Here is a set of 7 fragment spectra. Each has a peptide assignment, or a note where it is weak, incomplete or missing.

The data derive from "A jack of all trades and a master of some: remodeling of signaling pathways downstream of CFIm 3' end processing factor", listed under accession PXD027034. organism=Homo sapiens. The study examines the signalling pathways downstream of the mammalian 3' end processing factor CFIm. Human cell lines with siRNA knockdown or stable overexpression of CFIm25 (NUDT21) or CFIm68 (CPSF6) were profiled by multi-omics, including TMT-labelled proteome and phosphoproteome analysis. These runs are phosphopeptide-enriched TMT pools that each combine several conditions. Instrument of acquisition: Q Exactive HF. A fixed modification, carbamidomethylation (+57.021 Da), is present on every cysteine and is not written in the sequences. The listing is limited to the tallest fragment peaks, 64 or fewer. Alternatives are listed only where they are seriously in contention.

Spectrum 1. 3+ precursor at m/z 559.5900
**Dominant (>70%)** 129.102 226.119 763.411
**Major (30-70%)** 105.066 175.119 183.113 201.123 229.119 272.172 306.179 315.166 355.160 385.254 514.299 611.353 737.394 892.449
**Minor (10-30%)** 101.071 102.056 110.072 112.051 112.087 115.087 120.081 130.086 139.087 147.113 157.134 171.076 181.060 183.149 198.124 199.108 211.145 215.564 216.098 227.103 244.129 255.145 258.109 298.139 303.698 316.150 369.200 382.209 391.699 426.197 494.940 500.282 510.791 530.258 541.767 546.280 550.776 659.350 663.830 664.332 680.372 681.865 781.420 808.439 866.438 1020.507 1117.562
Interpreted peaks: 175.119 [y1 +R]; 272.172 [y2 +P]; 385.254 [y3 +L]; 514.299 [y4 +E]; 611.353 [y5 +P]; 306.179 [y5++]; 229.119 [b2 +LD]; 316.150 [b3 +S]; 255.145 [y2-NH3]; 680.372 [y6-H3PO4]; 781.420 [y7-H3PO4]; 298.139 [b3-H2O]; 426.197 [b4-H2O]; 201.123 [a2]; 355.160 [int PQE]; 101.071 [imm Q]; 102.056 [imm E]; 112.087 [imm R-NH3]
Possible identities:
1. LDSQPQETS(ph)PELPR (confidence 0.90)
2. LDSQPQET(ph)SPELPR (confidence 0.10)
The fragments leave the site open.

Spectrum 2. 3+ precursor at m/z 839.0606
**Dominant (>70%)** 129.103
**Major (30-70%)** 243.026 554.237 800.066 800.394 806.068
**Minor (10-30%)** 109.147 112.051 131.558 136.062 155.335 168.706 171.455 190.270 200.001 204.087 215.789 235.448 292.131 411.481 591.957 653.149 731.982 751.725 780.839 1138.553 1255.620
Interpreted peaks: none
Possible identities: no peptide assigned

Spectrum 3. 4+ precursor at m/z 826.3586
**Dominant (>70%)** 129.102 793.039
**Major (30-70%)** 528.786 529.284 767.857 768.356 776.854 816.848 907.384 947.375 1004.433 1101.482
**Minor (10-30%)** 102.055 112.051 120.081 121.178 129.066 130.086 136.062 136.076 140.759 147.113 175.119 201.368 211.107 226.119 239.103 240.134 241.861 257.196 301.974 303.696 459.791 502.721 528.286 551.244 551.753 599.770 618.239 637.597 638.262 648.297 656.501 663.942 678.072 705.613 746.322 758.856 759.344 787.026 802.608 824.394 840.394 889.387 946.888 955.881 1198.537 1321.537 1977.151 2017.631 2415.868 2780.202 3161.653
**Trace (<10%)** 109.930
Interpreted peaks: none
Possible identities: unassigned

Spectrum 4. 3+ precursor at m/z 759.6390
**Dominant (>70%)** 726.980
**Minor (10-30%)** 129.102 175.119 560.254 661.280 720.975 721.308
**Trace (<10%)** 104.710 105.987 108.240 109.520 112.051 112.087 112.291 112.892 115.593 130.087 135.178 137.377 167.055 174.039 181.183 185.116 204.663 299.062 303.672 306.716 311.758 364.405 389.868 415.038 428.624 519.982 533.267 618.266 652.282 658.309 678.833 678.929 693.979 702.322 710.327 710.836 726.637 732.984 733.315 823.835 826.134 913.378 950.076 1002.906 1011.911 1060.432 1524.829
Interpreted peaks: none
Possible identities: no peptide assigned

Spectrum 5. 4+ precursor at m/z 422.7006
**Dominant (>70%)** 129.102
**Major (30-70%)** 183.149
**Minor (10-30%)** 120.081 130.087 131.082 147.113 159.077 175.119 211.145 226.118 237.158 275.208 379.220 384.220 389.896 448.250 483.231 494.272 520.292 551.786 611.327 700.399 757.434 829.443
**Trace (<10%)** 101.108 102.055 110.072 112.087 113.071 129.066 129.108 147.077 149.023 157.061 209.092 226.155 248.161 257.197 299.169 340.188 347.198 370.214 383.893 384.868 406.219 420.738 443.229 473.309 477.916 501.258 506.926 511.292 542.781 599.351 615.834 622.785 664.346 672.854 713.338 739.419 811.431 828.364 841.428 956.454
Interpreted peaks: 147.113 [y1 +K]; 275.208 [y2 +K]; 757.434 [y6]; 379.220 [y6++]; 159.077 [b2 +AS]; 129.102 [y1-H2O]; 130.087 [y1-NH3]; 257.197 [y2-H2O]; 739.419 [y6-H2O]; 370.214 [y6-H2O++]; 420.738 [y7-H3PO4++]; 494.272 [y8-H3PO4++]; 551.786 [y9-H3PO4++]; 615.834 [y10-H3PO4++]; 672.854 [y11-H3PO4++]; 131.082 [a2]; 483.231 [int PNRD]; 611.327 [int PNRDK]; 101.108 [imm K]; 112.087 [imm R-NH3]; 120.081 [imm F]
Possible identities:
1. ASSNKDFT(ph)PNRDKK (confidence 0.99)

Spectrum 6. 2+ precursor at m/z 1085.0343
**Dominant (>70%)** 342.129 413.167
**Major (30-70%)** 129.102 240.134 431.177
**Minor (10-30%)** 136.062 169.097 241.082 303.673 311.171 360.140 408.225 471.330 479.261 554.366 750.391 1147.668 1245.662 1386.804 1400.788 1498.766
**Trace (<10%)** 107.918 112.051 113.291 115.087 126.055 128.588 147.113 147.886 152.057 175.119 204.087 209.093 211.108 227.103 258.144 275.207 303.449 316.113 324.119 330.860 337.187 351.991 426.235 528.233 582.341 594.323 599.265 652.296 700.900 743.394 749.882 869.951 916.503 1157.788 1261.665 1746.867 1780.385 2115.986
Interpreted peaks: none
Possible identities: no confident match

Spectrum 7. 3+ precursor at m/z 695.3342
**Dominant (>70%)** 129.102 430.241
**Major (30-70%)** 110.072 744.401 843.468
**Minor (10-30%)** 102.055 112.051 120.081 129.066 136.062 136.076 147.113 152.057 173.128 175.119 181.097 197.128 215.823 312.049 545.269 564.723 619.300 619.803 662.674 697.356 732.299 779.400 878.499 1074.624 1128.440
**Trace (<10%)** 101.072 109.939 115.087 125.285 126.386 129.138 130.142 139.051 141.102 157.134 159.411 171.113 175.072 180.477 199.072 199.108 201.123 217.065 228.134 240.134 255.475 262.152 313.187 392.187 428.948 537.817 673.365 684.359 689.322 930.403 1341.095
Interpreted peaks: 175.119 [y1 +R]; 262.152 [y2 +S]; 430.241 [y4 +PA]; 545.269 [y5 +D]; 673.365 [y6 +K]; 744.401 [y7 +A]; 843.468 [y8 +V]; 1128.440 [b10]; 564.723 [b10++]; 199.108 [b2-NH3]; 732.299 [b7-H3PO4]; 662.674 [precursor-H3PO4+++]
Possible identities:
1. KSCS(ph)DTALNAIVAKDPASR (confidence 0.45)
2. KSCSDT(ph)ALNAIVAKDPASR (confidence 0.30)
3. KS(ph)CSDTALNAIVAKDPASR (confidence 0.20)
The fragments leave the site open.